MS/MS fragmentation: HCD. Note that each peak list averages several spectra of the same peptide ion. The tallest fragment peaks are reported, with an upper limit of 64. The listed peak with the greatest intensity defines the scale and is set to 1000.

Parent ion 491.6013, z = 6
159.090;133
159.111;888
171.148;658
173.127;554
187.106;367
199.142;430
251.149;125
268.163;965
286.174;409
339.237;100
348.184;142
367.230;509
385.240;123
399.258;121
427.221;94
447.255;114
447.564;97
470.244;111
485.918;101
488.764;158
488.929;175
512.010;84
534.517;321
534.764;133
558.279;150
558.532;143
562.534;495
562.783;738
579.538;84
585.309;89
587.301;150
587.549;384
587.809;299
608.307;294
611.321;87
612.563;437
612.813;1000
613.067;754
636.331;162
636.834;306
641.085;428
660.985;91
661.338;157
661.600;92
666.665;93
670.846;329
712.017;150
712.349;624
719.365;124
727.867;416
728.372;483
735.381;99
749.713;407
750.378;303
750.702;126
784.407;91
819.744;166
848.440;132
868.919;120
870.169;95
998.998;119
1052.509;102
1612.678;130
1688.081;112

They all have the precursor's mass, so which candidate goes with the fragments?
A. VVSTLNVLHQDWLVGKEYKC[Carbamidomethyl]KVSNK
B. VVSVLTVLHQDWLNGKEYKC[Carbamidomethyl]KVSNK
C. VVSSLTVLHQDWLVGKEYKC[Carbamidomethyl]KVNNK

Best fit: B
The number of matched b and y ions is 8 for A, 14 for B and 3 for C.

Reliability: 0.99
Marked peaks: y3 +SNK at 348.184; y4 +V at 447.255; y6 +C[Carbamidomethyl]K at 735.381; y11++ at 670.846; y11+++ at 447.564; y12++ +N at 727.867; y13++ +L at 784.407; y14+++ +W at 585.309; y16++ +QD at 998.998; y17+++ +H at 712.017; y18+++ +L at 749.713; b2 +VV at 199.142; b3 +S at 286.174; b4 +V at 385.240; y12-NH3++ at 719.365; b3-H2O at 268.163; b4-H2O at 367.230; a2 at 171.148; prec-NH3^6 at 488.764; internal-VSVL at 399.258; Imm-W at 159.090; prec-NH3^6 isotope at 488.929; y12++ isotope at 728.372